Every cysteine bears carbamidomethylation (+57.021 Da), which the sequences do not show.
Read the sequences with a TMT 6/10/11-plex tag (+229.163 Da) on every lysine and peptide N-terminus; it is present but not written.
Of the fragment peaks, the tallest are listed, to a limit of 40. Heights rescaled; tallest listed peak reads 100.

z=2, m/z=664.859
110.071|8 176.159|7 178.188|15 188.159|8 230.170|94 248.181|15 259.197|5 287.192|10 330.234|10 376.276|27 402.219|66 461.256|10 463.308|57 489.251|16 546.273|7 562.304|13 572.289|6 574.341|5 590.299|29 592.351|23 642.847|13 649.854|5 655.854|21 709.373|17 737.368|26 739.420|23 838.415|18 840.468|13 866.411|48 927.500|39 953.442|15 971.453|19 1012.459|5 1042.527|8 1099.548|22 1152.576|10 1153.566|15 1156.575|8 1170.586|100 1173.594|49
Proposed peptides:
1. GDSTFESK, probability 0.99
Mods: only the fixed ones
Elemental formula: C52[13C]8H95N11[15N]2O20
Theoretical neutral mass: 1327.7025 Da
Intensity explained: 65%
Cleavages seen: 7 of 7
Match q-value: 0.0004
Precursor neutral mass: 1327.703 Da
Residues whose order the peaks leave open: none
Identified fragments:
110.071|8[unknown] 176.159|7[unknown] 178.188|15[unknown] 188.159|8[unknown] 230.170|94[whole tag] 248.181|15[unknown] 259.197|5[a1] 287.192|10[b1] 330.234|10[unknown] 376.276|27[y1] 402.219|66[b2] 461.256|10[a3] 463.308|57[y2] 489.251|16[b3] 546.273|7[unknown] 562.304|13[a4] 572.289|6[b4-18] 574.341|5[y3-18] 590.299|29[b4] 592.351|23[y3] 642.847|13[unknown] 649.854|5[unknown] 655.854|21[precursor-18(2+)] 709.373|17[a5] 737.368|26[b5] 739.420|23[y4] 838.415|18[a6] 840.468|13[y5] 866.411|48[b6] 927.500|39[y6] 953.442|15[b7] 971.453|19[unknown] 1012.459|5[unknown] 1042.527|8[y7] 1099.548|22[unknown] 1152.576|10[unknown] 1153.566|15[unknown] 1156.575|8[unknown] 1170.586|100[unknown] 1173.594|49[unknown]

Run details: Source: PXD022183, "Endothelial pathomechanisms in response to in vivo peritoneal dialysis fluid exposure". Organism: Homo sapiens. Cleavage enzyme: trypsin. For these measurements the instrument was Q Exactive and fragmentation was done by HCD.